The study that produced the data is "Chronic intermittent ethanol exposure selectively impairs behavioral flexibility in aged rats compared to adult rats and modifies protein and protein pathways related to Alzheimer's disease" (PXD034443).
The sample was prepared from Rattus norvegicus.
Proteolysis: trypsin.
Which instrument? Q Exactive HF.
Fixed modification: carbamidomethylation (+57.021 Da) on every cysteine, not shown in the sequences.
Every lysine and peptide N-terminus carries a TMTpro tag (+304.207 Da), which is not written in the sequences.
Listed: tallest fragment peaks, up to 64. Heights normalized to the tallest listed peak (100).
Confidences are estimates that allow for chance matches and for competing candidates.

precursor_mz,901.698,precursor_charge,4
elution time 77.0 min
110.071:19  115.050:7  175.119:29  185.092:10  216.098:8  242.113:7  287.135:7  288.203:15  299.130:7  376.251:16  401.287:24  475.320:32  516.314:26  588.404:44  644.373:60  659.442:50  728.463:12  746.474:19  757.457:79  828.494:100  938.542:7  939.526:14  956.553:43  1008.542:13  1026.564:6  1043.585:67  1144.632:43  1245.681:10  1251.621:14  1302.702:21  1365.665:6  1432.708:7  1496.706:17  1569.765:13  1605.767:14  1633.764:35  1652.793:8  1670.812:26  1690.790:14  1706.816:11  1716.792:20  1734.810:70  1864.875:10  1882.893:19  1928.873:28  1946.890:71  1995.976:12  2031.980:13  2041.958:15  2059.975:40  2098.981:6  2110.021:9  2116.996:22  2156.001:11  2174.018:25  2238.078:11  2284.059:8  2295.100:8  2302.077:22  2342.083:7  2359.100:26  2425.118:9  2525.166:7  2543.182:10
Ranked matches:
1. AVLASM[+15.9949]DNENMHTPDIGGQGTTSQAIQDIIR - almost certain
PTMs: oxidation on M6; Molecular formula: C143[13C]7H248N42[15N]2O54S2; Calculated monoisotopic mass: 3602.7630 Da; Share of listed intensity explained: 95%; Cleavages seen: 27 of 30; Organism: Rattus norvegicus; Neutral mass: 3602.763 Da
Peaks accounted for:
| m/z | ion |
|---|---|
| 828.494 | y7 |
| 757.457 | y6 |
| 1946.890 | b15 |
| 1734.810 | b13 |
| 1043.585 | y9 |
| 644.373 | y5 |
| 659.442 | b4 |
| 588.404 | b3 |
| 956.553 | y8 |
| 1144.632 | y10 |
| 2059.975 | b16 |
| 1633.764 | b12 |
| 475.320 | b2 |
| 175.119 | y1 |
| 1928.873 | b15-H2O |
| 1670.812 | b13-CH4SO |
| 516.314 | y4 |
| 2359.100 | b20 |
| 2174.018 | b18 |
| 401.287 | y3 |
| 2116.996 | b17 |
| 2302.077 | b19 |
| 1302.702 | y12 |
| 1716.792 | b13-H2O |
| 1882.893 | b15-CH4SO |
| 746.474 | b5 |
| 110.071 | H immonium |
| 1496.706 | b11 |
| 376.251 | b1 |
| 288.203 | y2 |
| 2041.958 | b16-H2O |
| 939.526 | y8-NH3 |
| 1605.767 | y30-H2O++ |
| 1251.621 | b9 |
| 2031.980 | a16 |
| 1008.542 | b7 |
| 1569.765 | b12-CH4SO |
| 728.463 | b5-H2O |
| 1995.976 | b16-CH4SO |
| 1706.816 | b30-NH3++ |
| 2238.078 | b19-CH4SO |
| 2156.001 | b18-H2O |
| 1245.681 | y11 |
| 2543.182 | b22-H2O |
| 2110.021 | b18-CH4SO |
| 2295.100 | b20-CH4SO |
| 216.098 | int SQ |
| 2284.059 | b19-H2O |
| 2342.083 | b20-NH3 |
| 938.542 | y8-H2O |
| 115.050 | int GG |
| 1432.708 | b11-CH4SO |
| 287.135 | int QGT |
| 1365.665 | b10 |
| 1026.564 | y9-NH3 |
| 2098.981 | b17-H2O |